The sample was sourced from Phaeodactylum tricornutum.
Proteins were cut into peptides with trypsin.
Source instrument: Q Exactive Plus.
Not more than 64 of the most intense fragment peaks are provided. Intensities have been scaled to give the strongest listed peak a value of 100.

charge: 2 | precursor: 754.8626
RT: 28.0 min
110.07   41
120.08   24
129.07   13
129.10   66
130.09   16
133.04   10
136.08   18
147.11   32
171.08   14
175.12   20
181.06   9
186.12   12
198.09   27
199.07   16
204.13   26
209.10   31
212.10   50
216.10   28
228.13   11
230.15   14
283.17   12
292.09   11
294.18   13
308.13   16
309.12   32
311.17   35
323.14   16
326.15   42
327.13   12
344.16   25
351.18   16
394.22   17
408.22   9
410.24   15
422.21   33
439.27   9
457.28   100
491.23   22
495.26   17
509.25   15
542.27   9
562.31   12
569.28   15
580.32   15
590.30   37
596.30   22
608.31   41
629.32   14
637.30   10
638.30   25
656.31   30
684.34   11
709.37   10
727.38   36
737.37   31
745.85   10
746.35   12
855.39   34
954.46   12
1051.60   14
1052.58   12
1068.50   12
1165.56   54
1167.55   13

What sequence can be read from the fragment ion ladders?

The neutral mass is 1507.711 Da for the 2+ precursor at m/z 754.8626.

y ladder from the C-terminus, baseline water + proton = 19.018:
y1 147.11: +128.09 = K
y2 294.18: +147.07 = F
y3 408.22: +114.04 = N
y4 495.26: +87.04 = S
y5 596.30: +101.04 = T
y? 954.46: +358.16 = an unresolved gap
y? 1068.50: +114.04 = N
y? 1165.56: +97.06 = P
The whole peptide (MH+) lies 343.16 above the last y ion, matching an unresolved gap

b series, read from the N-terminus, starting from a proton (1.007):
b2 216.10: +215.09 = a gap that fits N + T, or Q + S (order open)
b3 344.16: +128.06 = Q

That gives [215.09 Da]QPN[358.16 Da]TSNFK; these steps do not settle the rest.

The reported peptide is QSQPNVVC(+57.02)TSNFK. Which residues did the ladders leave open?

- QS: calculated 215.091, observed 215.09
- VVC(+57.02): calculated 358.167, observed 358.16
Peptide mass: 1507.709 Da (calculated).

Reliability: 99%
Peak assignments: imm. F at 120.08; y1-H2O at 129.10; y1-NH3 at 130.09; imm. C(cam) at 133.04; y1 at 147.11; b2-H2O at 198.09; b2-NH3 at 199.07; b2 at 216.10; y2 at 294.18; PNV internal at 311.17; b3-H2O at 326.15; b3-NH3 at 327.13; b3 at 344.16; y3 at 408.22; PNVV internal at 410.24; y4 at 495.26; y5 at 596.30; b6-NH3 at 637.30; prec-H2O²⁺ at 745.85; prec-NH3²⁺ at 746.35; y8 at 954.46; y9 at 1068.50; y10 at 1165.56